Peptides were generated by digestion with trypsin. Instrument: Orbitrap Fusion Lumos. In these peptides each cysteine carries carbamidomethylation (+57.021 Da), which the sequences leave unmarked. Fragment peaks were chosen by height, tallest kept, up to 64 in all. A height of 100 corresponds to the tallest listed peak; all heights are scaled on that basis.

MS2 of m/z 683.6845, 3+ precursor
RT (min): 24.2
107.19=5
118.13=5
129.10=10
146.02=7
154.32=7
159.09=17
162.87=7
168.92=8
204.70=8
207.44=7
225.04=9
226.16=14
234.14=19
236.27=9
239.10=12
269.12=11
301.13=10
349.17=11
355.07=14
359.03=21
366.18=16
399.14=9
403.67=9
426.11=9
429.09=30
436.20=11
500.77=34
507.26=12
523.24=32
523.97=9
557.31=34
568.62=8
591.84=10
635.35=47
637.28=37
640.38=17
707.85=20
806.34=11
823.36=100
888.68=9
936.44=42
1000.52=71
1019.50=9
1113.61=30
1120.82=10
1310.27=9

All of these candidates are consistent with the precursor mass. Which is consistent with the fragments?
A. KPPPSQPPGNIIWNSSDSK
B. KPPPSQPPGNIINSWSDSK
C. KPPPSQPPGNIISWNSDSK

Answer: A (KPPPSQPPGNIIWNSSDSK). Matched b and y ions stand at 14 for A, 12 for B and 12 for C.

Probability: 0.99
Peak labels: y1-H2O+ 129.10, imm(W) 159.09, b2+ 226.16, y2+ 234.14, internal PGN 269.12, internal WN 301.13, y3+ 349.17, internal PPGN 366.18, y7-NH3++ 403.67, y4+ 436.20, b10++ 500.77, internal PPPSQ 507.26, y5+ 523.24, b11++ 557.31, b6+ 635.35, y6+ 637.28, y13++ 707.85, y7+ 823.36, y8+ 936.44, b10+ 1000.52, b11+ 1113.61